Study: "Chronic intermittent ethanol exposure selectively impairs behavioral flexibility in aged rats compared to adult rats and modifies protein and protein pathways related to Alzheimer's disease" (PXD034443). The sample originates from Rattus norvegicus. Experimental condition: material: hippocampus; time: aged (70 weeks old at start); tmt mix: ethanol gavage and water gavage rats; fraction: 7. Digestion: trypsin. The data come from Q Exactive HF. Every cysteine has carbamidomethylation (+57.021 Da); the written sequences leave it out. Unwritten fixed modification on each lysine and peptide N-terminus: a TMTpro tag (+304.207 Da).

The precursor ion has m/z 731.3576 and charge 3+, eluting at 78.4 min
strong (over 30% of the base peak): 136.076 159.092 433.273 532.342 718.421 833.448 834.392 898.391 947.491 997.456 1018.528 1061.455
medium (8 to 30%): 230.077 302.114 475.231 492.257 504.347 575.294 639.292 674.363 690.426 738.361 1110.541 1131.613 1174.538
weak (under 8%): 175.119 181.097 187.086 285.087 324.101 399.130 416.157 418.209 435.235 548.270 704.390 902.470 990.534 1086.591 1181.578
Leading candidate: QVWDNALYCVM(ox)GPYR
Posterior probability: 0.99
Modified residues: oxidation on M11 | Formula: C92[13C]7H147N23[15N]2O27S2 | Mass error: -0.3 ppm | Bonds covered: 13 of 14 | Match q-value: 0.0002 | Source protein: Synaptic vesicle glycoprotein 2B (Sv2b, Q63564) | Residues: 373-387 | Taxon: Rattus norvegicus
Peak annotations:
mz,ion
175.119,y1+
435.235,y3+
492.257,y4+
639.292,y5+
738.361,y6+
898.391,y7+
1061.455,y8+
1174.538,y9+
433.273,b1+
532.342,b2+
718.421,b3+
833.448,b4+
947.491,b5+
1018.528,b6+
1131.613,b7+
418.209,y3-NH3+
475.231,y4-NH3+
575.294,y5-CH4SO+
674.363,y6-CH4SO+
834.392,y7-CH4SO+
997.456,y8-CH4SO+
1110.541,y9-CH4SO+
1181.578,y10-CH4SO+
504.347,a2+
690.426,a3+
990.534,a6+
230.077,int DN
302.114,int WD
324.101,int YC
416.157,int WDN
136.076,immonium Y
159.092,immonium W